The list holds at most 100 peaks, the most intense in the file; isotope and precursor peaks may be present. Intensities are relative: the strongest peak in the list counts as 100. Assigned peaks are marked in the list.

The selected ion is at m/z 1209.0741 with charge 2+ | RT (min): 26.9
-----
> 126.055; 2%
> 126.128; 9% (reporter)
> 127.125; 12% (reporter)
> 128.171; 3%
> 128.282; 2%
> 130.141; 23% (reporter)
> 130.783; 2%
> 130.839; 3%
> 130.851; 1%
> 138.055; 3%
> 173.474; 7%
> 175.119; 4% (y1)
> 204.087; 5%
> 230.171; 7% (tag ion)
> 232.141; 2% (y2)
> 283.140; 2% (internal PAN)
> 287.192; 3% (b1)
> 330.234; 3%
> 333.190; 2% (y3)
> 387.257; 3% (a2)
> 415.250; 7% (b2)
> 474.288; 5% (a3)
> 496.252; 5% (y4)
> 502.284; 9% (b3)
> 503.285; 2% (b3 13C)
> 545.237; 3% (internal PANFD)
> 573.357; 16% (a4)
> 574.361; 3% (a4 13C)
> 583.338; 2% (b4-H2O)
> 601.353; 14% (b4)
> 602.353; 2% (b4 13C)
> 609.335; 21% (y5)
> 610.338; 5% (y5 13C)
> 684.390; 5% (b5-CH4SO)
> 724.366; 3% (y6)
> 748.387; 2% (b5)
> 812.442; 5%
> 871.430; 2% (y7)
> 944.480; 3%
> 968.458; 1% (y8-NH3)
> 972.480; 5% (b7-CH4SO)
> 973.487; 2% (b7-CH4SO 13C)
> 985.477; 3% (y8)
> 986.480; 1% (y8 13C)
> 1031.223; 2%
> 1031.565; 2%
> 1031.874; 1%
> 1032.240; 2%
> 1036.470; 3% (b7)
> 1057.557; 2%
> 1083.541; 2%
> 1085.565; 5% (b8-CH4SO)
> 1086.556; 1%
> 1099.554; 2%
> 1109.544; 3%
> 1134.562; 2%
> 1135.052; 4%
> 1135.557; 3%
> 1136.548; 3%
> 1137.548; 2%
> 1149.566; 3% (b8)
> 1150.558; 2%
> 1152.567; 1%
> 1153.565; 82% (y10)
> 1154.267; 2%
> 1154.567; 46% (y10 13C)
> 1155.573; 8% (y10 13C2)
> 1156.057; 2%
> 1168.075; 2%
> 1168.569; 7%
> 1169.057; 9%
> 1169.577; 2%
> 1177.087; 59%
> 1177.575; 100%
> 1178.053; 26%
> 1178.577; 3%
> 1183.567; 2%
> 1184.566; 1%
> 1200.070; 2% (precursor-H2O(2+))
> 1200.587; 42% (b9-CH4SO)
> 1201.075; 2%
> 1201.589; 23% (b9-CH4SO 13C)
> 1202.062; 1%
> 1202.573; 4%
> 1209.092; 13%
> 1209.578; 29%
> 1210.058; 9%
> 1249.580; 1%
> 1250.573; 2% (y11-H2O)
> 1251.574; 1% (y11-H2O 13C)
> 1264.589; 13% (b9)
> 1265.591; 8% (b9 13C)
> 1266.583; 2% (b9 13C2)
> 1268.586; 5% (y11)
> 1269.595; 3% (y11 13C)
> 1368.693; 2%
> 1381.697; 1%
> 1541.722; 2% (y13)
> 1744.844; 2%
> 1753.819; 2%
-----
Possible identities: {"(+229.16)-GQSVM(+15.99)QC(+57.02)IDPANFDIYTGR": "high, 99%"}
Modifications: a TMT 6/10/11-plex tag on the N-terminus, oxidation on M5 and carbamidomethylation on C7 | Elemental formula: C100[13C]4H162N27[15N]O34S2 | Theoretical neutral mass: 2416.1354 Da | Cleavages seen: 17 of 18 | Protein's organism: Chlamydomonas reinhardtii | Stretches of unproven order: P10-A11

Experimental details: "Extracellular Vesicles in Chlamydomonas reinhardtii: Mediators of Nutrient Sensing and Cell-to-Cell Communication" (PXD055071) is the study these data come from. Origin (species): Chlamydomonas reinhardtii. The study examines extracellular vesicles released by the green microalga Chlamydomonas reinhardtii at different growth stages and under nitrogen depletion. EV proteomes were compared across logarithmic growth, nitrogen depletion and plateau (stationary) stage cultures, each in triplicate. Proteins were cut into peptides with trypsin. Fragment spectra were generated by HCD and measured on Orbitrap Fusion.